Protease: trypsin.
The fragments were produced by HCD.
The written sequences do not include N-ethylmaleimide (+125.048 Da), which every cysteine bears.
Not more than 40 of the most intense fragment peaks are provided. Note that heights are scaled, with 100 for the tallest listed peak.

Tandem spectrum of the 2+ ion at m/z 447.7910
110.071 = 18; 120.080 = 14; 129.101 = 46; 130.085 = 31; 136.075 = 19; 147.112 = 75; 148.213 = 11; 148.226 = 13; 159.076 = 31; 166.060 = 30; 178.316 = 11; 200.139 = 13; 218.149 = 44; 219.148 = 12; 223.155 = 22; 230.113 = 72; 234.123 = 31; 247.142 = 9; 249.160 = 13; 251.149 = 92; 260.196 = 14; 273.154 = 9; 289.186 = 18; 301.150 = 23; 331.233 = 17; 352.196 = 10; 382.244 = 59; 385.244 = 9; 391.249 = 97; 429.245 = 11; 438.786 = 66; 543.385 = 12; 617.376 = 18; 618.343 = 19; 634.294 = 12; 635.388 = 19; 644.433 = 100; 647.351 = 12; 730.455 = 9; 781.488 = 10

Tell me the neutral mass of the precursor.
Using (m/z − 1.00728) × 2, the mass is 893.567 Da.

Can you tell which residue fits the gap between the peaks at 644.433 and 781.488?
Taking the difference yields 137.055, in agreement with histidine (H), residue mass 137.059.

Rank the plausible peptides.
LHTLVALK, probability 99%

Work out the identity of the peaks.
mz,ion
110.071,imm. H
129.101,y1-H2O
130.085,y1-NH3
147.112,y1
223.155,a2
251.149,b2
260.196,y2
331.233,y3
352.196,b3
382.244,y7-H2O++
385.244,internal-TLVA
391.249,y7++
438.786,precursor-H2O++
543.385,y5
617.376,b6-H2O
635.388,b6
644.433,y6
730.455,b7-H2O
781.488,y7

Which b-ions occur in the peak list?
b2, b3 and b6.

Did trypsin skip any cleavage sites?
No, none.

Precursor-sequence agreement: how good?
The computed m/z is 447.7922; the error is therefore -2.7 ppm.

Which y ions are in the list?
y1, y2, y3, y5, y6 and y7.